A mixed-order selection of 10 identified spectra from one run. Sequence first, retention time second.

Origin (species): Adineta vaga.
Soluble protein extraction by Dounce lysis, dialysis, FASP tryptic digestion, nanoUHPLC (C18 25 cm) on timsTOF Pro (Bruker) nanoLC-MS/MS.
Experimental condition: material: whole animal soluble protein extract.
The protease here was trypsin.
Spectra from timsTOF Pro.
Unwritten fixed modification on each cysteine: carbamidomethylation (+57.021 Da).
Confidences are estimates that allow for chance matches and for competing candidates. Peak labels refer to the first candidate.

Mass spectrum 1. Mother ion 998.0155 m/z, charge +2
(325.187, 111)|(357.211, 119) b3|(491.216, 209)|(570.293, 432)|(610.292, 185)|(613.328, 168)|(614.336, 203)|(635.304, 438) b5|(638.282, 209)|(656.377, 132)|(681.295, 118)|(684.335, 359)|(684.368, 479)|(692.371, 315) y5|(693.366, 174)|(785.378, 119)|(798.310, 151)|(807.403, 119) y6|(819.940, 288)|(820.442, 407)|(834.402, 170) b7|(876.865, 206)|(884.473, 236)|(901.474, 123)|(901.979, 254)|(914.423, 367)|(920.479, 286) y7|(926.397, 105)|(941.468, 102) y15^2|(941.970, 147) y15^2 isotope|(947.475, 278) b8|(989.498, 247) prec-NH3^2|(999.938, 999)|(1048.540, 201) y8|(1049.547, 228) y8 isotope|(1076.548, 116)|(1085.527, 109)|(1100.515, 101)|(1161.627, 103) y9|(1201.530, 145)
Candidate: IKDYDQALQLDQIFER
Probability: 99%
Alternative assignments: none found
Retention time: 71.5 min

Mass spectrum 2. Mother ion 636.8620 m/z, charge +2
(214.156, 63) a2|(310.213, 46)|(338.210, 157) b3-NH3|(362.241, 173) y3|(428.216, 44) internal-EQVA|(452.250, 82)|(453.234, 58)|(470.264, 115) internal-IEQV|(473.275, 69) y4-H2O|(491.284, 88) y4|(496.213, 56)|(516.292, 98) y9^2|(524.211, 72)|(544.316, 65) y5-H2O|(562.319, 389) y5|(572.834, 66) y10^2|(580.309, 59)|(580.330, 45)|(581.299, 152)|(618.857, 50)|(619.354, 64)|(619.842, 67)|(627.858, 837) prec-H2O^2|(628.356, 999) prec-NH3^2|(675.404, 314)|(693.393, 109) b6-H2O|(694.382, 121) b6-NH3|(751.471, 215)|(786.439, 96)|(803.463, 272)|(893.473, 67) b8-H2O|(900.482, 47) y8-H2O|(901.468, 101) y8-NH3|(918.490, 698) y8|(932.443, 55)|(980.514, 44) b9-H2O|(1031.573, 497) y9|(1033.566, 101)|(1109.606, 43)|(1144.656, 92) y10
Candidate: QLIEQVAESKK
Probability: 99%
Alternative assignments: none found
Retention time: 29.8 min

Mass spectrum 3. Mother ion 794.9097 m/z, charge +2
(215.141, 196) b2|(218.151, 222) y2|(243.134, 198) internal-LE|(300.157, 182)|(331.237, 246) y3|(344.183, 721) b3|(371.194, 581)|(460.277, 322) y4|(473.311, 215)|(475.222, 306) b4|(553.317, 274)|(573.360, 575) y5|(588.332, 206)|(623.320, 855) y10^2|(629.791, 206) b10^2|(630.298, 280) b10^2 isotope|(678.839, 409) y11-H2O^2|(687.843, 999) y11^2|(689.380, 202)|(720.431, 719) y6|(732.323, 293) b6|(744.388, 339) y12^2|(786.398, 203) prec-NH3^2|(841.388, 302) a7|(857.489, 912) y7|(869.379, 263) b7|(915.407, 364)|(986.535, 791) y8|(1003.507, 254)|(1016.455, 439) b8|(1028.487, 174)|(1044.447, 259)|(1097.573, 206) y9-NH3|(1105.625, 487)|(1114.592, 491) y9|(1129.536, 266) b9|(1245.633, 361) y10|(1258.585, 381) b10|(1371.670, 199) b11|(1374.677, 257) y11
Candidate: TLEMQEHFIEIAK
Probability: 99%
Alternative assignments: none found
Retention time: 53.8 min

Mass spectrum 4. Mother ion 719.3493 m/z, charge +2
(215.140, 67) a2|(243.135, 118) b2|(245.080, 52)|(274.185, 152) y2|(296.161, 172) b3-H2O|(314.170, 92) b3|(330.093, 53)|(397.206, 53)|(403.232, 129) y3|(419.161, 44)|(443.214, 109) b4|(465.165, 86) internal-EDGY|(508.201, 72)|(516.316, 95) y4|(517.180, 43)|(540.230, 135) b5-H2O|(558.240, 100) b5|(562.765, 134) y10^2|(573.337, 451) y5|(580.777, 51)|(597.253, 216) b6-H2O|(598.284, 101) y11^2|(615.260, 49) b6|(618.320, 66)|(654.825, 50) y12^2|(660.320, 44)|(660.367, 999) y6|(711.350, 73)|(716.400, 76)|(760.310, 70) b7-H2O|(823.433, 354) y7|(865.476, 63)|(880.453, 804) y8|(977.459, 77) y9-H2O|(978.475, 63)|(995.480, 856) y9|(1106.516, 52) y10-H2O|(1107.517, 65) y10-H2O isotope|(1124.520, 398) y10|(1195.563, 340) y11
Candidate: ELAEDGYSGLEVR
Probability: 99%
Alternative assignments: none found
Retention time: 46.3 min

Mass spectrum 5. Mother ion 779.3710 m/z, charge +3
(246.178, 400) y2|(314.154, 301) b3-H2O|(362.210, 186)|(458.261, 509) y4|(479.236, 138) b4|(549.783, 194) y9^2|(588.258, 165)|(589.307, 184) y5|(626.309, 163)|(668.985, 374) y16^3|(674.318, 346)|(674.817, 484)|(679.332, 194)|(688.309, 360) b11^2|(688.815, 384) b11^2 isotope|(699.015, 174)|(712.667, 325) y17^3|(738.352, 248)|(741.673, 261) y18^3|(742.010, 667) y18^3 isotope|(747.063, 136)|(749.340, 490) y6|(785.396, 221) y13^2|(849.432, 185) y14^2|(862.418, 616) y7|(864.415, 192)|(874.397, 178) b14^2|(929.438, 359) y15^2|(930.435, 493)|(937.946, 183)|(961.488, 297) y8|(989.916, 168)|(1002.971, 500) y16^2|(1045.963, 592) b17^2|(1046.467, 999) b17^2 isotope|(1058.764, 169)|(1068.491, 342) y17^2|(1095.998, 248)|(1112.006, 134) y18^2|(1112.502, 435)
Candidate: ISMFCQVEKDHVICMPDVK
Probability: 99%
Alternative assignments: none found
Retention time: 61.1 min

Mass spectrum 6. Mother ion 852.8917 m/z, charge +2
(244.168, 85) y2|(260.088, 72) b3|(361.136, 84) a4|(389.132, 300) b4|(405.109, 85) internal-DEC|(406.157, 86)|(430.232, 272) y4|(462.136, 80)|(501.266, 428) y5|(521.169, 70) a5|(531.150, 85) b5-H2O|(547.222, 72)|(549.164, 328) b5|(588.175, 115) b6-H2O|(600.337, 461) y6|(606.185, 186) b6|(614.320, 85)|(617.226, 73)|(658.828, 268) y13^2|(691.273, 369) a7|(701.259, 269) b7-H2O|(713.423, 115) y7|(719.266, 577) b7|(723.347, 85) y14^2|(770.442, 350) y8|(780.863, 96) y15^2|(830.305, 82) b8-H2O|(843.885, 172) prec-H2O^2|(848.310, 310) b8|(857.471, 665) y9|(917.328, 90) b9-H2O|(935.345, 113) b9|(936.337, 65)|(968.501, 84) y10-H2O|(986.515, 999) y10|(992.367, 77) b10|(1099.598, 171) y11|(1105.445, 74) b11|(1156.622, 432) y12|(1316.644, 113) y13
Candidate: GSDECGIESGIVAGEPK
Probability: 99%
Alternative assignments: none found
Retention time: 42.3 min

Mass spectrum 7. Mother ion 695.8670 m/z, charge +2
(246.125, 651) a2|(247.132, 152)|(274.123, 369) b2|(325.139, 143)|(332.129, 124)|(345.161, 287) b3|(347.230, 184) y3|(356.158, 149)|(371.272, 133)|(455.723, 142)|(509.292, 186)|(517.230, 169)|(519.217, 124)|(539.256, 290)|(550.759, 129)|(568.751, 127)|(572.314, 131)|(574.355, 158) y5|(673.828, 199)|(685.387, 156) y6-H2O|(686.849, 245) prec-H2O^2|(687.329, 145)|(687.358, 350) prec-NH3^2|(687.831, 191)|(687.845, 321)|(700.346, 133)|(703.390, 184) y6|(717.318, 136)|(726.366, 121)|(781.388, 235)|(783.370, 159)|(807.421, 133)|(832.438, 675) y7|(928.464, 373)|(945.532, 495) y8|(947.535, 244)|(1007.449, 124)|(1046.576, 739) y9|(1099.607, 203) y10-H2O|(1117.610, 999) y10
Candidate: CLATIEENLLSK
Probability: 99%
Alternative assignments: none found
Retention time: 61.2 min

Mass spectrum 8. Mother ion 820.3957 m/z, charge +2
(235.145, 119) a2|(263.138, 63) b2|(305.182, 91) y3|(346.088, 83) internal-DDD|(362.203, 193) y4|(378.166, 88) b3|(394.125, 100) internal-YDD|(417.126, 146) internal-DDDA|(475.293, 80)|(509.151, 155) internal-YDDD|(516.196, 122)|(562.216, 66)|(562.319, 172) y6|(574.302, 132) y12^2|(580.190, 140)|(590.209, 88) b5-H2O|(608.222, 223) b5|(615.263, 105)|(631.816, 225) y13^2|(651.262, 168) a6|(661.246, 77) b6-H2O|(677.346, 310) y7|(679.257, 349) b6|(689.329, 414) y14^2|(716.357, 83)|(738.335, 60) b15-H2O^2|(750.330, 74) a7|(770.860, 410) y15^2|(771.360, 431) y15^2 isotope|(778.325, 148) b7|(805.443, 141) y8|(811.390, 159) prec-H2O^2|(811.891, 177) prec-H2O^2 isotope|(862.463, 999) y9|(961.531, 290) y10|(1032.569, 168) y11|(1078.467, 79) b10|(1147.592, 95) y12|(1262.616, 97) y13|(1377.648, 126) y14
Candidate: VYDDDAVGKDSIGSAK
Probability: 99%
Alternative assignments: none found
Retention time: 26.6 min

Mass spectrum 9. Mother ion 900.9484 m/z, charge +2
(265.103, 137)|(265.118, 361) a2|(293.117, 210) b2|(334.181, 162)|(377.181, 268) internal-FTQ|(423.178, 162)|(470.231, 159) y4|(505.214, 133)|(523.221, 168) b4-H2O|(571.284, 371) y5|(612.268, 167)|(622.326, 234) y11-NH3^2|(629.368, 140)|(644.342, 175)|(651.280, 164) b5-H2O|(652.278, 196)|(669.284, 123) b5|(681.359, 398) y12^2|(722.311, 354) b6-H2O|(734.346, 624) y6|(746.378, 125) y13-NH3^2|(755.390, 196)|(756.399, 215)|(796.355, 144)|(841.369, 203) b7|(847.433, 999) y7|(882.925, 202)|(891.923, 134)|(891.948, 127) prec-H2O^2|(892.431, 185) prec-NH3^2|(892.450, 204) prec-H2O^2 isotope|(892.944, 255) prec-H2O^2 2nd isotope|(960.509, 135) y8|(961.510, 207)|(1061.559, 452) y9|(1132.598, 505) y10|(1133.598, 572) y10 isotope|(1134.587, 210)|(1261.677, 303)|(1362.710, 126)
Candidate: EYFTQATLLYTHADK
Probability: 99%
Alternative assignments: none found
Retention time: 54.5 min

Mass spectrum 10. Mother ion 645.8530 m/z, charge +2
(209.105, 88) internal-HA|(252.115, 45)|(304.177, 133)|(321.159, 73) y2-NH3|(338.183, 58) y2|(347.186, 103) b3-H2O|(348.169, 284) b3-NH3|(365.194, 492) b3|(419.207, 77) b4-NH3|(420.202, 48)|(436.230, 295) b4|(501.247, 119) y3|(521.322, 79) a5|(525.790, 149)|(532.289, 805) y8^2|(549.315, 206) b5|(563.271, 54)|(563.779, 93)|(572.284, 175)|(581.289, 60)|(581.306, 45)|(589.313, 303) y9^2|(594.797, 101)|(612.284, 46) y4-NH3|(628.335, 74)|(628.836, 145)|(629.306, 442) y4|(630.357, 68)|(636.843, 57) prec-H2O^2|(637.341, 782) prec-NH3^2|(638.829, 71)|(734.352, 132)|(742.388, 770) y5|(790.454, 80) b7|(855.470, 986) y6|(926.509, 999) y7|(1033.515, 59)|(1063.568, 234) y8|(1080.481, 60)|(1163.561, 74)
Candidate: LNHALIQYYR
Probability: 99%
Alternative assignments: none found
Retention time: 31.1 min